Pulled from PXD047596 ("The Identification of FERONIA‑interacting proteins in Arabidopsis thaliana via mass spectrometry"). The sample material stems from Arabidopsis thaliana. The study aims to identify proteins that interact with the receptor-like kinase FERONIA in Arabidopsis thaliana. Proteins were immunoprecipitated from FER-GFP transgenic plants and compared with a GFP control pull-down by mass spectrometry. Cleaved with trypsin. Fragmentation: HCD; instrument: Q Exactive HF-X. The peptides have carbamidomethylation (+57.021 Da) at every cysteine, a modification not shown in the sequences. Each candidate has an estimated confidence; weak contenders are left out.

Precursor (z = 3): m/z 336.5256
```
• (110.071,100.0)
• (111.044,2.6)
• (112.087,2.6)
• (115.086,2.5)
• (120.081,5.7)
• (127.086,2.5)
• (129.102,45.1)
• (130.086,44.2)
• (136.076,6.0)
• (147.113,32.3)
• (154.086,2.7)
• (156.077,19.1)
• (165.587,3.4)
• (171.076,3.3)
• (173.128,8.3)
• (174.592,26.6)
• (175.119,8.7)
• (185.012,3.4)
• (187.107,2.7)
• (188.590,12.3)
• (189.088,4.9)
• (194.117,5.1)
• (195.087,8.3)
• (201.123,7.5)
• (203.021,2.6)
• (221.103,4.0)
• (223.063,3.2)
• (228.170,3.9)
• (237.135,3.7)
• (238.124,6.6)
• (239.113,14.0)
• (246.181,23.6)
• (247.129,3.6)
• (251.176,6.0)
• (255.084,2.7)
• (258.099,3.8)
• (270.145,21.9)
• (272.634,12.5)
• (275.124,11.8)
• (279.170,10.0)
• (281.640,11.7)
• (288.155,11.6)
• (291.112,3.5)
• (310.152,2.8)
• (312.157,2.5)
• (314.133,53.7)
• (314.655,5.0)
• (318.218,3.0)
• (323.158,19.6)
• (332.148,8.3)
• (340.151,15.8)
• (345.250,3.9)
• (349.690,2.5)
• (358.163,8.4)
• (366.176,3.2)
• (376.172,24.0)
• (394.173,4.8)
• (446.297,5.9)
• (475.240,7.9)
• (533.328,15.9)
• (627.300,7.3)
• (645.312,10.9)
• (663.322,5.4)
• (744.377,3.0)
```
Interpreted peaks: 147.113 -> y1 +K | 246.181 -> y2 +V | 345.250 -> y3 +V | 173.128 -> y3²⁺ | 446.297 -> y4 +T | 533.328 -> y5 +S | 239.113 -> b2 +HT | 376.172 -> b3 +H | 188.590 -> b3²⁺ | 475.240 -> b4 +V | 238.124 -> b4²⁺ | 281.640 -> b5²⁺ +S | 663.322 -> b6 +T | 129.102 -> y1-H2O | 130.086 -> y1-NH3 | 228.170 -> y2-H2O | 221.103 -> b2-H2O | 358.163 -> b3-H2O | 272.634 -> b5-H2O²⁺ | 645.312 -> b6-H2O | 323.158 -> b6-H2O²⁺ | 744.377 -> b7-H2O | 171.076 -> internal-ST-H2O | 187.107 -> internal-VS | 189.088 -> internal-ST | 201.123 -> internal-TV | 237.135 -> internal-HV | 270.145 -> internal-VST-H2O | 288.155 -> internal-VST | 110.071 -> H immonium
Proposed sequence: HTHVSTVVK [high, 99%]
Formula: C44H74N14O13
Theoretical neutral mass: 1006.5560 Da
Matched intensity: 65%
Cleavages seen: 7 of 8
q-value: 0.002
Neutral mass: 1006.555 Da